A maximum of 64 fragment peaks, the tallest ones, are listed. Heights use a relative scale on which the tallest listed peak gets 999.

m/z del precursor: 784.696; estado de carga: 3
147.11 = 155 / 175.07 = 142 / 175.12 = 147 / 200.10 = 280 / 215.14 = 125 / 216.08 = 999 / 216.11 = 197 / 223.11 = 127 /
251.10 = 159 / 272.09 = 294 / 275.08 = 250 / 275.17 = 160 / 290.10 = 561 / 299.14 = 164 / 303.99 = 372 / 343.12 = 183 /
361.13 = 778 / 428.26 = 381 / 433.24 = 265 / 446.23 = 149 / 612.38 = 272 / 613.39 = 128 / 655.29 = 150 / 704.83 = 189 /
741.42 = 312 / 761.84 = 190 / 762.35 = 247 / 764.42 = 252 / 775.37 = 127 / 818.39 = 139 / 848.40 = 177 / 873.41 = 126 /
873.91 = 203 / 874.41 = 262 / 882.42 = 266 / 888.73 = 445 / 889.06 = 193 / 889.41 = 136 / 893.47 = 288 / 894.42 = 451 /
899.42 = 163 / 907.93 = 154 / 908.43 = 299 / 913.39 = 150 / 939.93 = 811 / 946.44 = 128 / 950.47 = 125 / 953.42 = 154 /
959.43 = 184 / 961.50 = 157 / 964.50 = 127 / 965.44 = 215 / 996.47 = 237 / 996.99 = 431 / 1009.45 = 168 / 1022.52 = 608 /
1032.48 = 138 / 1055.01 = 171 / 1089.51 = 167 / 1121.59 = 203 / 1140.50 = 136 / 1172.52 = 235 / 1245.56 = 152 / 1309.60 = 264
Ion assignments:
- y1 +R, 175.12
- y9, 1009.45
- y10 +Y, 1172.52
- y11 +H, 1309.60
- y11++, 655.29
- y12++ +V, 704.83
- y13++ +N, 761.84
- y14++ +I, 818.39
- y15++ +Q, 882.42
- y16++ +D, 939.93
- y17++ +I, 996.47
- y19++ +DA, 1089.51
- b2 +SS, 175.07
- b3 +D, 290.10
- b4 +A, 361.13
- y15-H2O++, 873.41
- y15-NH3++, 873.91
- y16-CH4SO++, 907.93
- b3-H2O, 272.09
- b4-H2O, 343.12
- y15-NH3++ isotope, 874.41
- y16-CH4SO++ isotope, 908.43
Best match: SSDAIDQINVHYGGVM(ox)NLC(cam)SR - 0.99
Modified residues: oxidation on M16 and carbamidomethylation on C19 | Molecular formula: C96H154N30O35S2 | Explained intensity: 37% | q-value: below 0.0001 | Source protein: Plasma membrane calcium-transporting ATPase 4 (ATP2B4, D3K0R6) | Location: 37-57 | Organism: Bos taurus | Measured neutral mass: 2351.066 Da | Residues whose order the peaks leave open: G13-S20

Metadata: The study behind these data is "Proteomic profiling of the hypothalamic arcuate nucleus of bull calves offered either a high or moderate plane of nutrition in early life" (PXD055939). The sample was sourced from Bos taurus. Experimental condition: material: hypothalamic arcuate nucleus. The proteins were cleaved with trypsin. Which instrument and fragmentation? Q Exactive HF and HCD.